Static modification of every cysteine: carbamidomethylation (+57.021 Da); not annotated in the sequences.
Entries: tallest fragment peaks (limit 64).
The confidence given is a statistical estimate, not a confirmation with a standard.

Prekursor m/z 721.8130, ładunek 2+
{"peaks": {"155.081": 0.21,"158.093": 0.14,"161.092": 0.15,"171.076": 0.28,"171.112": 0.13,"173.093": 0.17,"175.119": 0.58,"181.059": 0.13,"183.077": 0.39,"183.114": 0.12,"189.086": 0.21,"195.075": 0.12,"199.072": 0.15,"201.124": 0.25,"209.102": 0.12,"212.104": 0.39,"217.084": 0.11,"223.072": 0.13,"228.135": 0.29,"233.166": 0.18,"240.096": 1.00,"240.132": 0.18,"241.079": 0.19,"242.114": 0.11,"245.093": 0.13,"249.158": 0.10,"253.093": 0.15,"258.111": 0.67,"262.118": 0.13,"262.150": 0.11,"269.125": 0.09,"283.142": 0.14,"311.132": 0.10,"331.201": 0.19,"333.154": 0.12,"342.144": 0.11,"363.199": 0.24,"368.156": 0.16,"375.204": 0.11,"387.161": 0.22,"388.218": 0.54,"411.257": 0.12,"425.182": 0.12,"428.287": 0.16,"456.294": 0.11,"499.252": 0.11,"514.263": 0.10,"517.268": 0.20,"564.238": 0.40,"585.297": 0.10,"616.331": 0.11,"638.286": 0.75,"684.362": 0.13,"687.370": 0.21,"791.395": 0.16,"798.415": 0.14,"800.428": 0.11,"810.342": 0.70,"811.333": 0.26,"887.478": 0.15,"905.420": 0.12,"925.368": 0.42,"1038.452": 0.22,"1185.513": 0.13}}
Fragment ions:
240.096  b2-H2O
638.286  y5
810.342  y7
258.111  b2
175.119  y1
925.368  y8
564.238  y4-NH3
171.076  int. TS-H2O
363.199  y3
387.161  b3-H2O
1038.452  y9
189.086  int. TS
241.079  b2-NH3
368.156  y6-H2O^2
161.092  int. TS-CO
158.093  y1-NH3
1185.513  y10
262.150  y2
Peptide matches:
1. EQFLDGDGW(+31.99)TSR (confidence 0.90)
Formula: C61H87N17O24
Calculated mass: 1441.6110 Da
Backbone bonds with an ion: 8 of 11
Species: Homo sapiens
Measured neutral mass: 1441.611 Da

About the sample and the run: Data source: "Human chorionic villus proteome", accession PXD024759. Species of origin: Homo sapiens. For digestion, trypsin was used. Acquisition instrument: Q Exactive.